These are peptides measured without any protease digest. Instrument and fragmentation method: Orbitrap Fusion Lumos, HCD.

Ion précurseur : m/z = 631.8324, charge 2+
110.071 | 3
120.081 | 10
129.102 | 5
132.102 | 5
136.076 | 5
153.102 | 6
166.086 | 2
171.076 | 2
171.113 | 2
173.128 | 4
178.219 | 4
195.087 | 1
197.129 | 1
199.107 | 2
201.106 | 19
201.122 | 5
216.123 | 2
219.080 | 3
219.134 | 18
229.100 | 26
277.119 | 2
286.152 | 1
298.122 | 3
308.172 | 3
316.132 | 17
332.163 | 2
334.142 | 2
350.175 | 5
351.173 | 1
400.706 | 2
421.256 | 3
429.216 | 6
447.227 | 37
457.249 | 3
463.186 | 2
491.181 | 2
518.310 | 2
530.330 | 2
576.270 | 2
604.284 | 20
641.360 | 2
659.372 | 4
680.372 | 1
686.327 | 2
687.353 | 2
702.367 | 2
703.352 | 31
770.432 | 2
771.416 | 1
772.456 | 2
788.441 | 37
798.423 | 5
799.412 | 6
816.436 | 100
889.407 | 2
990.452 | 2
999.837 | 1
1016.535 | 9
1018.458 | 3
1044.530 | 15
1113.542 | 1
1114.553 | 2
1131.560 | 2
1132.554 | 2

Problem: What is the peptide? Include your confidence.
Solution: QRFGDVIPMSL 99%

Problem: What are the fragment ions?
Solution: 120.081 = immonium F; 132.102 = y1; 201.106 = internal PM-CO; 201.122 = y2-H2O; 219.080 = internal MS; 219.134 = y2; 229.100 = internal PM; 298.122 = internal PMS-H2O; 316.132 = internal PMS; 332.163 = y3-H2O; 350.175 = y3; 429.216 = y4-H2O; 447.227 = y4; 457.249 = b8++; 604.284 = b5; 686.327 = b6-NH3; 703.352 = b6; 788.441 = a7; 798.423 = b7-H2O; 799.412 = b7-NH3; 816.436 = b7; 1016.535 = a9; 1044.530 = b9; 1113.542 = b10-H2O; 1114.553 = b10-H2O 13C; 1131.560 = b10; 1132.554 = b10 13C

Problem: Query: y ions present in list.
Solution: y1, y2, y3 and y4.

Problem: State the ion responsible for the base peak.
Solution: For m/z 816.436, the assignment is b7: the first 7 residues (QRFGDVI), charge 1+.

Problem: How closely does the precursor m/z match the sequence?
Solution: Referenced to the computed m/z of 631.8317, the error is +1.1 ppm.

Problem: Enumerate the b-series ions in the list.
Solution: b5, b6, b7, b8, b9 and b10.